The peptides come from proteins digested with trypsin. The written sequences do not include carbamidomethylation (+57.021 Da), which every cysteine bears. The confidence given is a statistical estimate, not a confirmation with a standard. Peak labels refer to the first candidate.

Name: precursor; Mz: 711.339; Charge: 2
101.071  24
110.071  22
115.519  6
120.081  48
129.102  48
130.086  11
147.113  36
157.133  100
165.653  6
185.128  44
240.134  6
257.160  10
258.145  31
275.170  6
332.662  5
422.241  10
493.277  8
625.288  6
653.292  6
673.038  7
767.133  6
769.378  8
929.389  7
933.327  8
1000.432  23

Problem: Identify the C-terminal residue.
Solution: Lysine (K).

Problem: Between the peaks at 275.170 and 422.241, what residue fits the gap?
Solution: A difference of 147.071 is observed; it matches phenylalanine (F), residue mass 147.068.

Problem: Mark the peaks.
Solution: 157.133: a2, 129.102: y1-H2O, 120.081: immonium F, 185.128: b2, 147.113: y1, 258.145: y2-NH3, 101.071: immonium Q, 1000.432: b9, 110.071: immonium H, 130.086: y1-NH3, 257.160: y2-H2O, 422.241: y3, 493.277: y4, 769.378: y6, 929.389: b8, 653.292: b6, 275.170: y2

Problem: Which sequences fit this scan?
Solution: ALEDSHFEAFQK (0.99)

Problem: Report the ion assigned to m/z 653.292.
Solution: m/z 653.292 is assigned as b6, that is, the first 6 residues (ALEDSH), charge 1+.

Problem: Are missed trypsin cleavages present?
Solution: Missed cleavages: none.

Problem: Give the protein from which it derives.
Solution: Transcription termination/antitermination protein NusA (nusA, P55977, Helicobacter pylori), residues 123 to 134.